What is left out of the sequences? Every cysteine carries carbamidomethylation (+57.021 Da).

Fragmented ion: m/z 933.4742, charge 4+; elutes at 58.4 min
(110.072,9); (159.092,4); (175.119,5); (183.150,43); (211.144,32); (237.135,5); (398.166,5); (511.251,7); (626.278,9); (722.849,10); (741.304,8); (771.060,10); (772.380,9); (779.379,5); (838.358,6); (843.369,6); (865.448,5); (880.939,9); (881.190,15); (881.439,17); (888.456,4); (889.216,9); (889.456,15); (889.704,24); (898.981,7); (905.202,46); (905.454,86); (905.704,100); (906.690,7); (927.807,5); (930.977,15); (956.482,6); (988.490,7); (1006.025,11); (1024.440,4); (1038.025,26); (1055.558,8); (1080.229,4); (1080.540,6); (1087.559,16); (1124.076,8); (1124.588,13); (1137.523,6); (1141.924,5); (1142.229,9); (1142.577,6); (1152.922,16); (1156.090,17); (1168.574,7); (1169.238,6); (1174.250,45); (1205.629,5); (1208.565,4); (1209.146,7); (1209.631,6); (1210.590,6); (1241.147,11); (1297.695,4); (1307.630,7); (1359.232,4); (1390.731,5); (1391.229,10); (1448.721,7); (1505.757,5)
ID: LPPGENIDDWIAVHVVDFFNRINLIYGTM(ox)AER [0.90]
PTMs: oxidation on M29; Formula: C170H256N44O49S; Monoisotopic mass: 3729.8614 Da; Protein: MOB kinase activator 3C (MOB3C, Q70IA8); Location: 50-81; Taxon: Homo sapiens; Neutral mass: 3729.868 Da; Order taken from the database: P3-I7, F18-I25, Y26-E31
Assignments:
mz,ion
175.12,y1
843.37,y7
930.98,y15++
988.49,y16++
1038.03,y17++
1087.56,y18++
1156.09,y19++
771.06,y19+++
1205.63,y20++
1241.15,y21++
1297.70,y22++
1390.73,y23++
1505.76,y25++
1174.25,y30+++
880.94,y30++++
905.20,y31++++
211.14,b2
1137.52,b10
898.98,y15-CH4SO++
1006.03,y17-CH4SO++
1055.56,y18-CH4SO++
1209.15,y21-CH4SO++
183.15,a2
398.17,internal-PGEN
511.25,internal-PGENI
626.28,internal-PGENID
110.07,H immonium
159.09,W immonium
881.19,y30++++ isotope
881.44,y30++++ 2nd isotope
905.45,y31++++ isotope
905.70,y31++++ 2nd isotope
1391.23,y23++ isotope

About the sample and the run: The sample derives from Homo sapiens. Proteins were proteolysed with trypsin. Fragment ions were generated by HCD.